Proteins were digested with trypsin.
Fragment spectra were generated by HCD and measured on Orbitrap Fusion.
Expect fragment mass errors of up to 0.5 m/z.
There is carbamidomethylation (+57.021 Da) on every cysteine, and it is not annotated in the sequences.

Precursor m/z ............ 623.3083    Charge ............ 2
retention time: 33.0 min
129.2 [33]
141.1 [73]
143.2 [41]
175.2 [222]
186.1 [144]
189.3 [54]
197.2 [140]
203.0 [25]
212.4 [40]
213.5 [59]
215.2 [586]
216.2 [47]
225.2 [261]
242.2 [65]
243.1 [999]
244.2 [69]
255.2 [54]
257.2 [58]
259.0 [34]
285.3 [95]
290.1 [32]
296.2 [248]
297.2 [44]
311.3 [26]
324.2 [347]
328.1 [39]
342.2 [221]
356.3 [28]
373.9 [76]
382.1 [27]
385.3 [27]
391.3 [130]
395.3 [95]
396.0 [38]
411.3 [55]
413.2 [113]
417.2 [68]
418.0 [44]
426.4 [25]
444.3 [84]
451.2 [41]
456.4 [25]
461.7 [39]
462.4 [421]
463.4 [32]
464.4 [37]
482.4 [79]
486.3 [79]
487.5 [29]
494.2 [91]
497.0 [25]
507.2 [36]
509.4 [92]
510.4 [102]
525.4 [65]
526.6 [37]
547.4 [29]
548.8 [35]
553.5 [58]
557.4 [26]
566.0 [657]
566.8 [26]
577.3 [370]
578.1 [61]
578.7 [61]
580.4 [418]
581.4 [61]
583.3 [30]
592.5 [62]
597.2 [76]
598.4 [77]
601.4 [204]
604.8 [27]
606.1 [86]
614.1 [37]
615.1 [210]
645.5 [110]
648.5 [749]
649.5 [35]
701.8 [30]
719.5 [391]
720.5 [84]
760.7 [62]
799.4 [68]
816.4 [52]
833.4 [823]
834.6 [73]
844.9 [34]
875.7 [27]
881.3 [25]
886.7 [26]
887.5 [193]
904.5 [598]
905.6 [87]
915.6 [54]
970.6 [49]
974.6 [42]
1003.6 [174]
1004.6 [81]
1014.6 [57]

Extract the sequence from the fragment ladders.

The precursor, m/z 623.3083 with charge state 2+, has neutral mass 1244.602 Da.

y ions read from the C-terminal end; the starting point is water plus a proton (19.018):
y1 175.2: +156.2 = R
y2 290.1: +114.9 = D
y3 391.3: +101.2 = T
y4 462.4: +71.1 = A
y5 577.3: +114.9 = D
y6 648.5: +71.2 = A
y7 719.5: +71.0 = A
y8 833.4: +113.9 = N
y9 904.5: +71.1 = A
y10 1003.6: +99.1 = V
Gap from the last y ion to MH+: 242.0 = possibly E + L/I, or K/Q + N

b series, N-terminal residue first, counted from a proton (1.007):
b2 243.1: +242.1 = possibly E + L/I, or K/Q + N
b3 342.2: +99.1 = V
b4 413.2: +71.0 = A
b6 598.4: +185.2 = possibly A + N, or G + K/Q

So far the sequence reads [242.1 Da]VANAADATDR, with masses in place of the unread parts.

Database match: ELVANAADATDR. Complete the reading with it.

242.1 = EL (calculated 242.127)
Its calculated mass is 1244.600 Da, and the precursor gives 1244.602.

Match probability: 0.99
Peak labels: 243.1 b2 | 833.4 y8 | 648.5 y6 | 904.5 y9 | 215.2 a2 | 462.4 y4 | 580.4 b6-H2O | 719.5 y7 | 577.3 y5 | 324.2 b3-H2O | 225.2 b2-H2O | 175.2 y1 | 342.2 b3 | 887.5 y9-NH3 | 1003.6 y10 | 391.3 y3 | 413.2 b4 | 510.4 b5-NH3 | 395.3 b4-H2O | 509.4 b5-H2O | 905.6 y9 13C | 720.5 y7 13C | 1004.6 y10 13C | 598.4 b6 | 834.6 y8 13C | 649.5 y6 13C | 463.4 y4 13C | 290.1 y2 | 385.3 a4